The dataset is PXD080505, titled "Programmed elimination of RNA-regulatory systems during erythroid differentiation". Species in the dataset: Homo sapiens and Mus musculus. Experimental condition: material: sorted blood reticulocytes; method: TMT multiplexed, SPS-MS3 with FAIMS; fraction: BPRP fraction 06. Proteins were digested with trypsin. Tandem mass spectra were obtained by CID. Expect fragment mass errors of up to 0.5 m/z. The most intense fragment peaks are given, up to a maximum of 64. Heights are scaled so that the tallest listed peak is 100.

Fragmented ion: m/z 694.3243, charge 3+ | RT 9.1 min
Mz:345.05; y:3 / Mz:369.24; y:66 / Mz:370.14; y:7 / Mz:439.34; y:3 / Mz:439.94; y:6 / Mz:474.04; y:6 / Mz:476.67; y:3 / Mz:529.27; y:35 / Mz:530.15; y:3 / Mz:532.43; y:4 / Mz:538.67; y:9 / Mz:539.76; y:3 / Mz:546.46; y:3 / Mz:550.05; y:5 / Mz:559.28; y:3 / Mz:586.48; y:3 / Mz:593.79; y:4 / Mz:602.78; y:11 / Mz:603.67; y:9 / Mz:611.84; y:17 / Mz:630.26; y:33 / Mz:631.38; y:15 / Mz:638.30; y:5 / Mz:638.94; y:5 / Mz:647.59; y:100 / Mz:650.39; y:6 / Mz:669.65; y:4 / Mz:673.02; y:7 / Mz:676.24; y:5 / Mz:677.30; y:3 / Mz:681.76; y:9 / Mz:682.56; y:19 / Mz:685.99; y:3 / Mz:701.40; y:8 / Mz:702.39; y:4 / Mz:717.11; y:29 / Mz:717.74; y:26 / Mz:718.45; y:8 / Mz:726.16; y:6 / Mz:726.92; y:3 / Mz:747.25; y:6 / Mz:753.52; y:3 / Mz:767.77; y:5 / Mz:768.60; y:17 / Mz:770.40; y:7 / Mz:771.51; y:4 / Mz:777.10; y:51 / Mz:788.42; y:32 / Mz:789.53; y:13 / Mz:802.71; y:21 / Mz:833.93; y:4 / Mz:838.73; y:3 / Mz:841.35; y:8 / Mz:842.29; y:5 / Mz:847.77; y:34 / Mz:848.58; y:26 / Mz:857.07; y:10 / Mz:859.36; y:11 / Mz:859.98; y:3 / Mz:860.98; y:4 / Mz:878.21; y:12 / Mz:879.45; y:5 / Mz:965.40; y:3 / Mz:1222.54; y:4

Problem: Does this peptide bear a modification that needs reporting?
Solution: Yes. To be listed: a TMT 6/10/11-plex tag on the N-terminus and carbamidomethylation on C15.

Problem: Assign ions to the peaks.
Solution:
y3	369.24
y3 M+1	370.14
y4	529.27
y4 M+1	530.15
b3	532.43
b9-H2O++	538.67
b10++	611.84
y5	630.26
y5 M+1	631.38
b11-H2O++	638.30
b11++	647.59
b12-H2O++	681.76
y6	701.40
y6 M+1	702.39
y7-H2O	770.40
b14++	777.10
y7	788.42
y7 M+1	789.53
y8-H2O	841.35
y8-H2O M+1	842.29
b15-H2O++	847.77
b15++	857.07
y8	859.36
b8	965.40
b10	1222.54

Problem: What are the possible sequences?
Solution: [TMT6plex]-SSQASGMSEQASATC[Carbamidomethyl]PPR - almost certain

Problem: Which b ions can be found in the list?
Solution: b3, b8, b10, b11, b14 and b15.